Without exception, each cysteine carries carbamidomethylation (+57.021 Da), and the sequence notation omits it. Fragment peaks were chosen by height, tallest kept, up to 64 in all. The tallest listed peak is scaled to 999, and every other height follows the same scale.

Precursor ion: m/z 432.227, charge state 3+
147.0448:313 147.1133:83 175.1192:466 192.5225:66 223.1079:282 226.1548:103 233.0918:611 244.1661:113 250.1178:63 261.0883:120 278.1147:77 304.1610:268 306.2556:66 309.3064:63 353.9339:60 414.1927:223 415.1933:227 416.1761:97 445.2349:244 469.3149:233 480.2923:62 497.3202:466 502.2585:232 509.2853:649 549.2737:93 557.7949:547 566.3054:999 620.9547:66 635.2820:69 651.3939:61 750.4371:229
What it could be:
1) YNSYNRPRPK [99%]
Explained intensity: 48%
Bonds covered: 5 of 9
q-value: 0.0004
Fragment annotation:
147.0448 313 unassigned
147.1133 83 y1
175.1192 466 unassigned
192.5225 66 unassigned
223.1079 282 unassigned
226.1548 103 y2-H2O
233.0918 611 unassigned
244.1661 113 y2
250.1178 63 a2
261.0883 120 b2-NH3
278.1147 77 b2
304.1610 268 unassigned
306.2556 66 unassigned
309.3064 63 unassigned
353.9339 60 unassigned
414.1927 223 unassigned
415.1933 227 unassigned
416.1761 97 unassigned
445.2349 244 unassigned
469.3149 233 unassigned
480.2923 62 y4-NH3
497.3202 466 y4
502.2585 232 unassigned
509.2853 649 y8^2
549.2737 93 unassigned
557.7949 547 y9-NH3^2
566.3054 999 y9^2
620.9547 66 unassigned
635.2820 69 unassigned
651.3939 61 unassigned
750.4371 229 y6-NH3

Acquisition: Organism: Homo sapiens. Recorded for this sample: material: primary meningeal cells; extract: tryptic digest, total proteome. Digestion was done with trypsin. Instrument used: Q Exactive HF.